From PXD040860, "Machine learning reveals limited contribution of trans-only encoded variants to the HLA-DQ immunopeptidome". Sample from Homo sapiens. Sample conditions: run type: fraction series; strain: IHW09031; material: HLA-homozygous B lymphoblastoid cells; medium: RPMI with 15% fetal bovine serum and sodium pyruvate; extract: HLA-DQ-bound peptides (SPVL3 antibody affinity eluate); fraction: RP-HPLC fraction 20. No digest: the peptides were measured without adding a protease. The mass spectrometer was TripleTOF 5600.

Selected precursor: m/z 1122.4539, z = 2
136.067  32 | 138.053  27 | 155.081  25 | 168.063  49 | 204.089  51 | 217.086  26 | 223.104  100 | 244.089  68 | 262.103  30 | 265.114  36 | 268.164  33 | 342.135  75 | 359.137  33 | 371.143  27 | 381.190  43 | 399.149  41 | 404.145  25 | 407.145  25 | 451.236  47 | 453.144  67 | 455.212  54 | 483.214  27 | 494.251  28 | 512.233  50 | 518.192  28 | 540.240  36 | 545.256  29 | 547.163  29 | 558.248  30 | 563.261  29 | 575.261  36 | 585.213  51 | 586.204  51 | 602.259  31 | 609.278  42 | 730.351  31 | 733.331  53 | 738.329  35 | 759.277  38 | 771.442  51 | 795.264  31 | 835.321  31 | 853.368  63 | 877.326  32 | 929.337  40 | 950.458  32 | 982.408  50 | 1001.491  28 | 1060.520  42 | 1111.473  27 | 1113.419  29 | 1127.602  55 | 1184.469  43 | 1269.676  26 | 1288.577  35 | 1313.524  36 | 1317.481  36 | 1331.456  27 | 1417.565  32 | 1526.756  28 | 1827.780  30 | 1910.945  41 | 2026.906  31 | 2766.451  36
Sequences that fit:
1. DEPLGPEDEDSFSNAESYEN [0.90]
Formula: C93H130N22O43; Monoisotopic mass: 2242.8662 Da; Backbone bonds with an ion: 9 of 19; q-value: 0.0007; Protein: B-lymphocyte antigen CD19 (CD19, P15391); Protein's organism: Homo sapiens; Stretches of unproven order: D1-P3, D10-S11, F12-Y18, E19-N20
Fragment annotation:
136.067  32 (n/a) | 138.053  27 (n/a) | 155.081  25 (n/a) | 168.063  49 (n/a) | 204.089  51 (n/a) | 217.086  26 (a2) | 223.104  100 (n/a) | 244.089  68 (y2-H2O) | 262.103  30 (y2) | 265.114  36 (n/a) | 268.164  33 (PLG internal) | 342.135  75 (b3) | 359.137  33 (n/a) | 371.143  27 (n/a) | 381.190  43 (n/a) | 399.149  41 (GPED internal) | 404.145  25 (n/a) | 407.145  25 (y3-H2O) | 451.236  47 (n/a) | 453.144  67 (n/a) | 455.212  54 (b4) | 483.214  27 (n/a) | 494.251  28 (n/a) | 512.233  50 (b5) | 518.192  28 (n/a) | 540.240  36 (n/a) | 545.256  29 (n/a) | 547.163  29 (n/a) | 558.248  30 (n/a) | 563.261  29 (n/a) | 575.261  36 (n/a) | 585.213  51 (n/a) | 586.204  51 (PEDED internal) | 602.259  31 (n/a) | 609.278  42 (b6) | 730.351  31 (n/a) | 733.331  53 (n/a) | 738.329  35 (b7) | 759.277  38 (n/a) | 771.442  51 (n/a) | 795.264  31 (n/a) | 835.321  31 (b8-H2O) | 853.368  63 (b8) | 877.326  32 (n/a) | 929.337  40 (n/a) | 950.458  32 (n/a) | 982.408  50 (b9) | 1001.491  28 (n/a) | 1060.520  42 (n/a) | 1111.473  27 (n/a) | 1113.419  29 (prec-H2O(2+)) | 1127.602  55 (n/a) | 1184.469  43 (b11) | 1269.676  26 (n/a) | 1288.577  35 (n/a) | 1313.524  36 (b12-H2O) | 1317.481  36 (n/a) | 1331.456  27 (n/a) | 1417.565  32 (n/a) | 1526.756  28 (n/a) | 1827.780  30 (n/a) | 1910.945  41 (n/a) | 2026.906  31 (n/a) | 2766.451  36 (n/a)